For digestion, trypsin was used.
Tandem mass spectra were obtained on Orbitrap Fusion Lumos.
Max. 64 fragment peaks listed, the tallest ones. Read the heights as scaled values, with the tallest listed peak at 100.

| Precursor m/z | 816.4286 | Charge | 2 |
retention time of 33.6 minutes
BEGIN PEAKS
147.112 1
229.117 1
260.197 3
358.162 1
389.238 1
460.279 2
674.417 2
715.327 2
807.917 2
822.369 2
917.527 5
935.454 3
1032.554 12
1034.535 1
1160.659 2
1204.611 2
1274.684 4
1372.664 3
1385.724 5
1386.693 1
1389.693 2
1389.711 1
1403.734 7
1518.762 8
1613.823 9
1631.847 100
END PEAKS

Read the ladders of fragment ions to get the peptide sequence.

The 2+ precursor at m/z 816.4286 corresponds to a neutral mass of 1630.843 Da.

y series, reading in from the C-terminus, initial value water plus a proton (19.018):
y1 147.112: +128.094 = K
y2 260.197: +113.085 = L/I
y3 389.238: +129.041 = E
y4 460.279: +71.041 = A
y6 674.417: +214.138 = a gap (could be L/I + T, in either order)
y? 917.527: +243.110 = a gap (could be D + K, or G + W, in either order)
y? 1032.554: +115.027 = D
y? 1160.659: +128.105 = K
y? 1274.684: +114.025 = N
y? 1403.734: +129.050 = E
y? 1518.762: +115.028 = D
End of the y ladder to MH+: 113.09 = L/I

b-ion series, N-terminus onward, starting at 1.007 (a proton):
b2 229.117: +228.110 = a gap (could be D + L/I, or E + V, or M + P, in either order)
b3 358.162: +129.045 = E
b? 715.327: +357.165 = a gap, left open
b? 1372.664: +657.337 = a gap, left open
From the last b ion up to MH+ less water: 241.18 = a gap (could be K + L/I, in either order)

Reading, N- to C-terminus: LDENKD[gap 243.110][gap 214.138]AELK (unresolved stretches are given as masses). Any L could be I.

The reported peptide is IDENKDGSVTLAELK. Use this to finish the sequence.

GSV accounts for the 243.110 gap (calc. 243.122).
TL accounts for the 214.138 gap (calc. 214.132).
Total: 1630.841 Da calculated, 1630.843 Da from the precursor.

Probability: 0.99
Fragment annotation:
mz,ion
147.112,y1
229.117,b2
260.197,y2
358.162,b3
389.238,y3
460.279,y4
674.417,y6
715.327,b6
807.917,precursor-NH3^2
917.527,y9
1032.554,y10
1160.659,y11
1274.684,y12
1372.664,b13
1385.724,y13-H2O
1386.693,y13-NH3
1403.734,y13
1518.762,y14
1631.847,precursor